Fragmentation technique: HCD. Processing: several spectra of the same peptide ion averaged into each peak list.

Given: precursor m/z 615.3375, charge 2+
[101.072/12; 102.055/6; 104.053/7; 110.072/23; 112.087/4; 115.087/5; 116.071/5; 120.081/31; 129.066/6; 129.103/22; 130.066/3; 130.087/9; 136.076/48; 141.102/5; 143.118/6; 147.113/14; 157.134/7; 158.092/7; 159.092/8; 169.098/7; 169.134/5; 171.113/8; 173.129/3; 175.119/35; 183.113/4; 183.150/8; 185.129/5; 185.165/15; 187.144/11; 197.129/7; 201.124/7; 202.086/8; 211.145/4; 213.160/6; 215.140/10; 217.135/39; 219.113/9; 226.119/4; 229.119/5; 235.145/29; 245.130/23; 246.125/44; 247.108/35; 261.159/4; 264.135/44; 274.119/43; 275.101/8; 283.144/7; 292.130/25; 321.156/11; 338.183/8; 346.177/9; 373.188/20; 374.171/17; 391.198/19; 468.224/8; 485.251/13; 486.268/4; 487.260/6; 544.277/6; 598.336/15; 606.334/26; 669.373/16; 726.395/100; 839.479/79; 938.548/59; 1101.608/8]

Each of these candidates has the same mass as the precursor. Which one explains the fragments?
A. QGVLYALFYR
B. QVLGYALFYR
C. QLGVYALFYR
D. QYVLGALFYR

D
Tally of matched b and y ions: 6 for A, 6 for B, 6 for C and 11 for D.

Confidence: very high, 99%
Identified fragments: 175.119 y1 +R, 338.183 y2 +Y, 485.251 y3 +F, 598.336 y4 +L, 669.373 y5 +A, 726.395 y6 +G, 839.479 y7 +L, 938.548 y8 +V, 1101.608 y9 +Y, 292.130 b2 +QY, 391.198 b3 +V, 158.092 y1-NH3, 321.156 y2-NH3, 468.224 y3-NH3, 274.119 b2-H2O, 275.101 b2-NH3, 373.188 b3-H2O, 374.171 b3-NH3, 486.268 b4-H2O, 487.260 b4-NH3, 544.277 b5-NH3, 101.072 a1, 264.135 a2, 606.334 precursor-H2O++, 129.066 GA internal, 143.118 LG-CO internal, 157.134 AL-CO internal, 171.113 LG internal, 185.129 AL internal, 185.165 VL-CO internal, 213.160 VL internal, 261.159 LF internal, 112.087 immonium R-NH3, 120.081 immonium F, 136.076 immonium Y